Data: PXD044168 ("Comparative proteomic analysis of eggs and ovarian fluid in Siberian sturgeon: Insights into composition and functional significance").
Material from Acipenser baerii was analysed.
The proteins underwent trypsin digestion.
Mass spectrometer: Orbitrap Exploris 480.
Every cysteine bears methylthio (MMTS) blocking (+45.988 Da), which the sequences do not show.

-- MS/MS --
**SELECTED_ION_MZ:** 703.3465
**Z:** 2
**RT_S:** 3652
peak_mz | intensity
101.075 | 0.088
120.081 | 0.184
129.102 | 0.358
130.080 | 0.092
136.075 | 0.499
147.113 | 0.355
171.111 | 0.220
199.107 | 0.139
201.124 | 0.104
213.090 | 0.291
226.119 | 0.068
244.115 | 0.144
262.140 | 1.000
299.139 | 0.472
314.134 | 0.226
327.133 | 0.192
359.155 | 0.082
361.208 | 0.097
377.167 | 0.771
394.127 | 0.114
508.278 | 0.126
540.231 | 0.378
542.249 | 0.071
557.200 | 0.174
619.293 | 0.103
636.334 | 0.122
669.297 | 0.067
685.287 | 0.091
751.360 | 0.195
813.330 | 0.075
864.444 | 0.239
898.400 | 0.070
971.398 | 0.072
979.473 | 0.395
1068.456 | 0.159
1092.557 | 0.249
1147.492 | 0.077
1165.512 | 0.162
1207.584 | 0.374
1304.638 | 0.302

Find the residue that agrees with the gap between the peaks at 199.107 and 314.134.
For a gap of 115.027, the match is aspartate (D), with residue mass 115.027.

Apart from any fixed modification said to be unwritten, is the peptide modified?
Modifications to report: none.

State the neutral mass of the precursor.
1404.678 Da = 2 × (m/z − 1.00728).

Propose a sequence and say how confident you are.
1) TPDLDLDQFVDK	99%

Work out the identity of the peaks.
y1 +K 147.113
y2 +D 262.140
y3 +V 361.208
y4 +F 508.278
y5 +Q 636.334
y6 +D 751.360
y7 +L 864.444
y8 +D 979.473
y9 +L 1092.557
y10 +D 1207.584
y11 +P 1304.638
b2 +TP 199.107
b3 +D 314.134
b5 +LD 542.249
y1-H2O 129.102
a2 171.111
imm F 120.081

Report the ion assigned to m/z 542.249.
What appears at m/z 542.249 is b5, namely the first 5 residues (TPDLD), charge 1+.

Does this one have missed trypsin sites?
No, none.